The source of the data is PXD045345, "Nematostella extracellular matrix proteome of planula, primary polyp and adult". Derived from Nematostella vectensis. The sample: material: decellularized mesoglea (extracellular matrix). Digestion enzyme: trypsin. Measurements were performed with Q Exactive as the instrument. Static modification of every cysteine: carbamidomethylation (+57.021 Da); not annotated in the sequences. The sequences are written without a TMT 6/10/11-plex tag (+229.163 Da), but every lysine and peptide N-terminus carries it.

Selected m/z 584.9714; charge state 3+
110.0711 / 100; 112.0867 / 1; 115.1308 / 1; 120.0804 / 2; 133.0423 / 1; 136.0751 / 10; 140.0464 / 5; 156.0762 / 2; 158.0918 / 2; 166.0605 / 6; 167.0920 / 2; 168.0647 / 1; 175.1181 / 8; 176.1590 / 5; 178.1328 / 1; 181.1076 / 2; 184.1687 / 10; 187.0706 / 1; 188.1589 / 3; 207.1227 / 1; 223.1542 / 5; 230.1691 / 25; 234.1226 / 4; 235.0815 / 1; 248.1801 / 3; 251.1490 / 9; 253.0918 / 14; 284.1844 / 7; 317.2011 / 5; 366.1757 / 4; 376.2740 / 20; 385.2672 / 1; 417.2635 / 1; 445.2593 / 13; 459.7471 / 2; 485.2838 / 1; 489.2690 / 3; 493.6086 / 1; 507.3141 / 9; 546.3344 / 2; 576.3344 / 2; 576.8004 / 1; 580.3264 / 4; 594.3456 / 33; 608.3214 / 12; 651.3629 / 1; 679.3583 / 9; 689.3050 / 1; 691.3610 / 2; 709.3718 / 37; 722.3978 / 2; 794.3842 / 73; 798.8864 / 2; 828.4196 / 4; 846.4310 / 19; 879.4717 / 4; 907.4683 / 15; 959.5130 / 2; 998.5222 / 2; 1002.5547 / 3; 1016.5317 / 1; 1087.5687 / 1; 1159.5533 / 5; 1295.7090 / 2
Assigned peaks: y(1)+ at 376.2740; y(2)+ at 507.3141; y(3)+ at 594.3456; y(4)+ at 709.3718; y(5)+ at 846.4310; y(6)+ at 959.5130; b(1)+ at 317.2011; b(2)+ at 445.2593; b(3)+ at 608.3214; b(4)+ at 679.3583; b(5)+ at 794.3842; b(6)+ at 907.4683; b(8)+ at 1159.5533; y(3)-H2O+ at 576.3344; y(4)-H2O+ at 691.3610; y(5)-H2O+ at 828.4196; a(2)+ at 417.2635; a(3)+ at 580.3264; a(4)+ at 651.3629; a(6)+ at 879.4717; internal-AD at 187.0706; internal-LH-CO at 223.1542; internal-LH at 251.1490; internal-HD at 253.0918; internal-DLH at 366.1757; imm. H at 110.0711; imm. Y at 136.0751; intact tag at 230.1691
Call: SQYADLHDSMK - 0.99
Mods: only the fixed ones
Elemental formula: C70[13C]8H123N17[15N]2O24S
Theoretical neutral mass: 1751.8918 Da
Explained intensity: 82%
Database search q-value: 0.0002
Protein: Actin interacting protein 3-like C-terminal domain-containing protein (NEMVEDRAFT_v1g240865, A7RUX7)
Residues: 679-689
Organism: Nematostella vectensis
Measured neutral mass: 1751.892 Da
Residues whose order the peaks leave open: none